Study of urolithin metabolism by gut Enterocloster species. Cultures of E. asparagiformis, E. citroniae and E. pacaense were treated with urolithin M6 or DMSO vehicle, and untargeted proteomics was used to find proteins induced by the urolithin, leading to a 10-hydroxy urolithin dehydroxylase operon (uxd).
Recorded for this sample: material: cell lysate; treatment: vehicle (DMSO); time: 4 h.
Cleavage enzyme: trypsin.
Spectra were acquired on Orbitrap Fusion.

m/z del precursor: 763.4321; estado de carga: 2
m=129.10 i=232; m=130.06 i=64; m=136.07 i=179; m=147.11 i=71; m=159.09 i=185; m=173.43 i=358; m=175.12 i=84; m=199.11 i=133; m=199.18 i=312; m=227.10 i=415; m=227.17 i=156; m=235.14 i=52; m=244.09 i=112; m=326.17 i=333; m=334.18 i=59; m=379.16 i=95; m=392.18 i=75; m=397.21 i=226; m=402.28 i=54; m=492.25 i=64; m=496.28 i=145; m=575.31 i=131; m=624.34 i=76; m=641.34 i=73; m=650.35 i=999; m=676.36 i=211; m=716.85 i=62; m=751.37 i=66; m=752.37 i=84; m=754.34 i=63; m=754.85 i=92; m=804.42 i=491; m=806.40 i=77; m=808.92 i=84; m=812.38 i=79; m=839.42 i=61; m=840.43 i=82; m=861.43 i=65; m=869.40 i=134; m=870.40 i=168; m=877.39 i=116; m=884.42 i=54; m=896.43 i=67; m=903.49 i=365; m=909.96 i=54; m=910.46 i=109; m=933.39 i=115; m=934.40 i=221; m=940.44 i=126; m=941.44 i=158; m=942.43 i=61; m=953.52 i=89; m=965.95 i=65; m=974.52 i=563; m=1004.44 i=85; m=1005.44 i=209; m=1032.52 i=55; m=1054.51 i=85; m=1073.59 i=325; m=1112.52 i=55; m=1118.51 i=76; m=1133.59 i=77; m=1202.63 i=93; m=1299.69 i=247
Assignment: ILPEVAVQTSALER
Conf.: 99%
Runners-up: none
Mods: none; Theoretical neutral mass: 1524.8512 Da; Explained intensity: 54%; Cleavages seen: 9 of 13; Neutral mass: 1524.850 Da
Annotation: y1 = 175.12; y5 = 575.31; y6 = 676.36; y7 = 804.42; y8 = 903.49; y9 = 974.52; y10 = 1073.59; y11 = 1202.63; y12 = 1299.69; y12²⁺ = 650.35; b2 = 227.17; y12-H2O²⁺ = 641.34; a2 = 199.18; int(PE-CO) = 199.11; int(PE) = 227.10; int(PEV) = 326.17; int(PEVA) = 397.21; int(PEVAV) = 496.28; int(PEVAVQ) = 624.34